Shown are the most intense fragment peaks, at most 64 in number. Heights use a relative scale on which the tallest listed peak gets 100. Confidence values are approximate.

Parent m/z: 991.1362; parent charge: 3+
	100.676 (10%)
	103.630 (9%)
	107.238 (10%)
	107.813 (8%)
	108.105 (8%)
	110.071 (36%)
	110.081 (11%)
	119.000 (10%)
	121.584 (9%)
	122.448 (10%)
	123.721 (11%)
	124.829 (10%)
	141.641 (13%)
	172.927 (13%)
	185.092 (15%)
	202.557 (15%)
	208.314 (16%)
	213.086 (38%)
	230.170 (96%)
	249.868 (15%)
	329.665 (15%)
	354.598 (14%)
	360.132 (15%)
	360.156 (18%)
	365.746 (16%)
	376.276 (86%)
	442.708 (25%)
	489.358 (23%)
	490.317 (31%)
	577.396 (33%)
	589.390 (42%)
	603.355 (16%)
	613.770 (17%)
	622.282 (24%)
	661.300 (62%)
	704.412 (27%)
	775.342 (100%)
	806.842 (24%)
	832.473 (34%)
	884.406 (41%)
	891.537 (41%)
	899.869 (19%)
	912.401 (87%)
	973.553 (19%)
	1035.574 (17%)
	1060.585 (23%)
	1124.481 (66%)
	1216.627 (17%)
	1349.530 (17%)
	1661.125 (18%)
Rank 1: [TMT6plex]-DGSGDNHPDFPEDADIDLQDVNK[TMT6plex]
Confidence: very strong
Modifications: a TMT 6/10/11-plex tag on the N-terminus and a TMT 6/10/11-plex tag on K23
Calculated monoisotopic mass: 2970.3885 Da
Backbone bonds with an ion: 12 of 22
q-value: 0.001
Source protein: Peptidyl-prolyl cis-trans isomerase D (A0A8C0MBF7)
Residues: 196-218
Taxon: Canis lupus
Observed mass: 2970.387 Da
Peak annotations: y1 (376.276), y2 (490.317), y3 (589.390), y4 (704.412), y5 (832.473), y7 (1060.585), b5 (661.300), b6 (775.342), b7 (912.401), b9 (1124.481), b13²⁺ (806.842), b15²⁺ (899.869), a7 (884.406), int. PD-CO (185.092), int. PD (213.086), int. PDF (360.156), immonium H (110.071), tag ion (230.170)

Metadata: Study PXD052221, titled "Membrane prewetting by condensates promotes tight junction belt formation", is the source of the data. Organism: Canis lupus familiaris. The sample: strain: MDCK-II. Proteolysis was carried out with trypsin. Spectra from Orbitrap Fusion Lumos.